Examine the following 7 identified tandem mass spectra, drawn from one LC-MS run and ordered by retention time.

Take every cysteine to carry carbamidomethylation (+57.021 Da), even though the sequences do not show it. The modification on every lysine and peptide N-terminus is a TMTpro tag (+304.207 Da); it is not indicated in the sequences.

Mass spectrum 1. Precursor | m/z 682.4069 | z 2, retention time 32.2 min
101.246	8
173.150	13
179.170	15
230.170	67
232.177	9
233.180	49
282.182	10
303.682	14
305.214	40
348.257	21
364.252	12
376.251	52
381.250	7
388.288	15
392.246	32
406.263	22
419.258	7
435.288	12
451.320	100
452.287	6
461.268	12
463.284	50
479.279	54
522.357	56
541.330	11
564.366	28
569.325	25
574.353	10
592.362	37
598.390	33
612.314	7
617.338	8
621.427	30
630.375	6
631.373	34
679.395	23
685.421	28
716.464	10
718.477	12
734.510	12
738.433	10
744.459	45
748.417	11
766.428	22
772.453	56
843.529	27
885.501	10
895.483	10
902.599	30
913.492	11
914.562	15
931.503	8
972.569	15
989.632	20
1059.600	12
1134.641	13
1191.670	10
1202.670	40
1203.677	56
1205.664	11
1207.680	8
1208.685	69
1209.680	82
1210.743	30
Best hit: SSISSFK - confident
Assignments:
305.214: intact tag
364.252: a1
392.246: b1
451.320: y1
461.268: b2-H2O
479.279: b2
564.366: a3
574.353: b3-H2O
592.362: b3
598.390: y2
679.395: b4
685.421: y3
738.433: a5
748.417: b5-H2O
766.428: b5
772.453: y4
885.501: a6
895.483: b6-H2O
913.492: b6
972.569: y6

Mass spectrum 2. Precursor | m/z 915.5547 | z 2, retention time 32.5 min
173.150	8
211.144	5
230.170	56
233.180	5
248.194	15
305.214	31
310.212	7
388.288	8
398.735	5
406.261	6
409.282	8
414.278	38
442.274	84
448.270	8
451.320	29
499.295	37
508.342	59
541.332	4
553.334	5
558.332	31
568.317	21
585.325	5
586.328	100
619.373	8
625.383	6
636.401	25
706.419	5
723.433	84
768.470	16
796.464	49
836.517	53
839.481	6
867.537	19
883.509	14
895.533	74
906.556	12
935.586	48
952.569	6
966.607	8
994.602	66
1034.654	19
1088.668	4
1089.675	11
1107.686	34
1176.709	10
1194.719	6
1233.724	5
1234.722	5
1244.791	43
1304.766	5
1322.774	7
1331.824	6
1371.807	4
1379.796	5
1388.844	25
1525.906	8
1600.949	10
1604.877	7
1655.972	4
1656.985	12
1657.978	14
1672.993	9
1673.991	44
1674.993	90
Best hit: HGSPLVVISQGK - confident
Assignments:
211.144: PL internal
305.214: intact tag
310.212: PLV internal
409.282: PLVV internal
414.278: a1
442.274: b1
448.270: b6 2+
451.320: y1
499.295: b2
508.342: y2
558.332: a3
568.317: b3-H2O
586.328: b3
619.373: y3-NH3
636.401: y3
723.433: y4
768.470: a5
796.464: b5
836.517: y5
867.537: a6
895.533: b6
906.556: prec-H2O 2+
935.586: y6
966.607: a7
994.602: b7
1034.654: y7
1089.675: b8-H2O
1107.686: b8
1176.709: b9-H2O
1194.719: b9
1244.791: y9
1304.766: b10-H2O
1322.774: b10
1331.824: y10
1371.807: y11-NH3
1379.796: b11
1388.844: y11

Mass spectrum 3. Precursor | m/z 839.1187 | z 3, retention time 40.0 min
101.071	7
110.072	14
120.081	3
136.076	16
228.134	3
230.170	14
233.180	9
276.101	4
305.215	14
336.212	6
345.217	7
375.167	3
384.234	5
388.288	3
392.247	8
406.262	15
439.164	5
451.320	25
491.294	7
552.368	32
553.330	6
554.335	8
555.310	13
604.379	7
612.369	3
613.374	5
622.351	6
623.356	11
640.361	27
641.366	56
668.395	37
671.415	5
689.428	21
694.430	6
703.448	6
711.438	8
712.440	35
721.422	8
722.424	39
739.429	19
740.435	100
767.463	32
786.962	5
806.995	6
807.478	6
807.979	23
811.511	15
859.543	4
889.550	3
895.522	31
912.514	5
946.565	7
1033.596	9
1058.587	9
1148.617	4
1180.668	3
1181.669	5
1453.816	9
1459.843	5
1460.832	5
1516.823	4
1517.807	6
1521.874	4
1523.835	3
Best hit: SYLVQYM(ox)QFSGSLHTK isolated at M+2 - confident
Assignments:
101.071: Q immonium
110.072: H immonium
120.081: F immonium
136.076: Y immonium
305.215: intact tag
336.212: y3-H2O 2+
345.217: y3 2+
392.247: b1
439.164: QYM(ox) internal
451.320: y1
552.368: y2
555.310: b2
668.395: b3
671.415: y3-H2O
689.428: y3
767.463: b4
889.550: y5
895.522: b5
946.565: y6
1033.596: y7
1058.587: b6
1180.668: y8
1181.669: y8 isotope

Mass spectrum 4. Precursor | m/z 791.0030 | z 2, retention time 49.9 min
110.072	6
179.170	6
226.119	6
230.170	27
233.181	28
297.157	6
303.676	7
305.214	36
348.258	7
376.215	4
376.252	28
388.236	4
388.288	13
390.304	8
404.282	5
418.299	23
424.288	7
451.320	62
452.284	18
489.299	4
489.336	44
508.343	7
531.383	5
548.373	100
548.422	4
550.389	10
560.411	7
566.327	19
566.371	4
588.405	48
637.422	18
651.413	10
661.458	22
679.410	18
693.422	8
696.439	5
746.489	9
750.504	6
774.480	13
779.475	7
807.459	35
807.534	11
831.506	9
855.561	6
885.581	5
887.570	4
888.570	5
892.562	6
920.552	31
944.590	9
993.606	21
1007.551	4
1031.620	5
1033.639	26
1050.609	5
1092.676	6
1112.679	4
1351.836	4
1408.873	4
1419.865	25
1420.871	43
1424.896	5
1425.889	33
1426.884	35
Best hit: ALVWGLSVK - confident
Assignments:
305.214: intact tag
348.258: a1
376.252: b1
451.320: y1
489.336: b2
550.389: y2
560.411: a3
588.405: b3
637.422: y3
746.489: a4
750.504: y4
774.480: b4
807.534: y5
831.506: b5
944.590: b6
993.606: y6
1031.620: b7
1092.676: y7
1112.679: b8-H2O

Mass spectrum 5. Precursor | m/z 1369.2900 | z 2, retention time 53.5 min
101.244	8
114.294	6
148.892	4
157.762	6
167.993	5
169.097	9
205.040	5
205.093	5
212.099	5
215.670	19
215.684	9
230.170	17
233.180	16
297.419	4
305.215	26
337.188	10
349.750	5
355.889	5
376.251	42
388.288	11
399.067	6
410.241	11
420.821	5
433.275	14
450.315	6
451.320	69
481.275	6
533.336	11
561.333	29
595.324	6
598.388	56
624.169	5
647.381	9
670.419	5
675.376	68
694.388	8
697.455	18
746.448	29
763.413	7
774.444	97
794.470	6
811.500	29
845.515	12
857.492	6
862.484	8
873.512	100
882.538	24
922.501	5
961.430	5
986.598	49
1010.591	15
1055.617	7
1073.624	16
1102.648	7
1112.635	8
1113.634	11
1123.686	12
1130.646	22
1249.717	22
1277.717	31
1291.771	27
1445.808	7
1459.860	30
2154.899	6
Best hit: AGQNVVLSGFPAPALQANVFK isolated at M+1 - confident
Assignments:
169.097: PA internal
305.215: intact tag
337.188: PAPA internal
376.251: b1
410.241: PALQ internal
433.275: b2
451.320: y1
481.275: PALQA internal
533.336: a3
561.333: b3
595.324: PALQAN internal
598.388: y2
647.381: a4
675.376: b4
697.455: y3
746.448: a5
774.444: b5
794.470: y4-NH3
811.500: y4
845.515: a6
873.512: b6
882.538: y5
986.598: b7
1010.591: y6
1055.617: b8-H2O
1073.624: b8
1102.648: a9
1112.635: b9-H2O
1113.634: b9-H2O isotope
1123.686: y7
1130.646: b9
1249.717: a10
1277.717: b10
1291.771: y9
1445.808: b12
1459.860: y11

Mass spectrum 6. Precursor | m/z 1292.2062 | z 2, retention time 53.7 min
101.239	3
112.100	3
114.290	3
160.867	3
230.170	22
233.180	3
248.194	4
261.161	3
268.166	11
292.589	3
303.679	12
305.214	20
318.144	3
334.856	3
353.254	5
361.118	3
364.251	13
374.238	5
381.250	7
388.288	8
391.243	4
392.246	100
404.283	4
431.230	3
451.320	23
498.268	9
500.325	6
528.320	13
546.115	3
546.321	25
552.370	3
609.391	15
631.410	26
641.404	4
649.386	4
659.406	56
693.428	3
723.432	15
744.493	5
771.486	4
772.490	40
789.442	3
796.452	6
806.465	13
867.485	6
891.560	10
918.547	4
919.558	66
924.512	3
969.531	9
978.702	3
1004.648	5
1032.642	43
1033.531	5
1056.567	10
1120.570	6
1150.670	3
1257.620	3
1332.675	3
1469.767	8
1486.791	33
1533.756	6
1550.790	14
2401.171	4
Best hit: SPGIIFIPGYLSYM(ox)NGTK isolated at M+1 - fairly confident
Assignments:
261.161: IF internal
268.166: PGI internal
305.214: intact tag
318.144: PGY internal
364.251: a1
381.250: PGII internal
392.246: b1
431.230: IPGY internal
451.320: y1
528.320: PGIIF internal
546.321: b3
552.370: y2
609.391: y3
631.410: a4
641.404: PGIIFI internal
659.406: b4
723.432: y4
744.493: a5
772.490: b5
806.465: y5-CH4SO
891.560: a6
919.558: b6
969.531: y6-CH4SO
1004.648: a7
1032.642: b7
1033.531: y6
1056.567: y7-CH4SO
1120.570: y7
1486.791: y11-CH4SO
1533.756: y11-NH3
1550.790: y11

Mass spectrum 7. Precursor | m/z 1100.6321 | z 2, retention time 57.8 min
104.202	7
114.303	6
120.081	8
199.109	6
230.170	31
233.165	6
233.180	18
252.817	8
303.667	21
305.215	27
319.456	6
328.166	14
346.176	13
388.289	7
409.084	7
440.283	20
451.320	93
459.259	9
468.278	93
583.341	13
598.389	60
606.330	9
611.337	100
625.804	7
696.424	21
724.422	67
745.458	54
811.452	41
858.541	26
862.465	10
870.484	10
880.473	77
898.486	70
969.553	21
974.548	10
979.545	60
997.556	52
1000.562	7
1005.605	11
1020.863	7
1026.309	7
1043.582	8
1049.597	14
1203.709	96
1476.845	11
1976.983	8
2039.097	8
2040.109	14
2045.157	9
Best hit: YE(me)ISSVPTFLFFK - fairly confident
Assignments:
120.081: F immonium
199.109: PT internal
305.215: intact tag
328.166: PTF-H2O internal
346.176: PTF internal
440.283: a1
451.320: y1
459.259: PTFL internal
468.278: b1
583.341: a2
598.389: y2
606.330: PTFLF internal
611.337: b2
696.424: a3
724.422: b3
745.458: y3
811.452: b4
858.541: y4
870.484: a5
880.473: b5-H2O
898.486: b5
969.553: a6
979.545: b6-H2O
997.556: b6
1005.605: y5
1203.709: y7
1476.845: y10

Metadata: Sampled organism(s): Homo sapiens. The sample: material: cells; health: childhood B cell precursor acute lymphoblastic leukemia; extract: soluble protein after heat treatment; fraction: 56. The protease here was trypsin. Acquisition details: instrument Q Exactive HF, fragmentation HCD.